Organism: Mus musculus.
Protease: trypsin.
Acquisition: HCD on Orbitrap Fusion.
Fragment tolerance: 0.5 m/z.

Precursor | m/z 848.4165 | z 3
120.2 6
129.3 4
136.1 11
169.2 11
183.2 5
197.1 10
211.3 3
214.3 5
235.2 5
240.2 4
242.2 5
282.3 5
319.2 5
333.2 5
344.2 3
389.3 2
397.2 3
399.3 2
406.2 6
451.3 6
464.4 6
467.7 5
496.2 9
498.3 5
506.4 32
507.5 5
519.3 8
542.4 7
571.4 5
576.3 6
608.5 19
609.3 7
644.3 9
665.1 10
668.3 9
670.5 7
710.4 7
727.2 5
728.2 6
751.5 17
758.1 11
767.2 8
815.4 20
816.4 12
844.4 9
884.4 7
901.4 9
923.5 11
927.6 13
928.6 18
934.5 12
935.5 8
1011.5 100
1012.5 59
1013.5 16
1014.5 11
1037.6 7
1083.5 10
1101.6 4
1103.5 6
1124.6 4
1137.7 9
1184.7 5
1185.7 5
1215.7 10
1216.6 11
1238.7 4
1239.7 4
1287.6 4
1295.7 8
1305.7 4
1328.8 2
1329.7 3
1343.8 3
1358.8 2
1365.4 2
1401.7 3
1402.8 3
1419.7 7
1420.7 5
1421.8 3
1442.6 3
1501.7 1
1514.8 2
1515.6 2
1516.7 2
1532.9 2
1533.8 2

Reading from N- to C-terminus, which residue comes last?
Lysine, K.

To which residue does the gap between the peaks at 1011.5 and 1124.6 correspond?
Observed 113.1, residue mass 113.1, matched to leucine or isoleucine (L/I).

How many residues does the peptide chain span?
Number of residues: 24.

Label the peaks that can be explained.
333.2 y3, 496.2 y4, 668.3 y6, 1011.5 y9, 506.4 y9++, 1124.6 y10, 1238.7 y11, 1295.7 y12, 1442.6 y13, 242.2 b2, 644.3 b6, 844.4 b8, 901.4 b9, 1101.6 b11, 1305.7 b13, 1419.7 b14, 710.4 b14++, 1532.9 b15, 397.2 b4-NH3, 728.2 b7-NH3, 884.4 b9-NH3, 1083.5 b11-H2O, 1401.7 b14-H2O, 758.1 b15-H2O++, 815.4 y7 or b16++, 120.2 immonium F, 136.1 immonium Y, 1012.5 y9 iso1, 1402.8 b14-H2O iso1, 1420.7 b14 iso1, 1533.8 b15 iso1

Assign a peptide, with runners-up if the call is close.
- QLGDTETVGLSFGNIPVFGDYGEK (prob. 99%)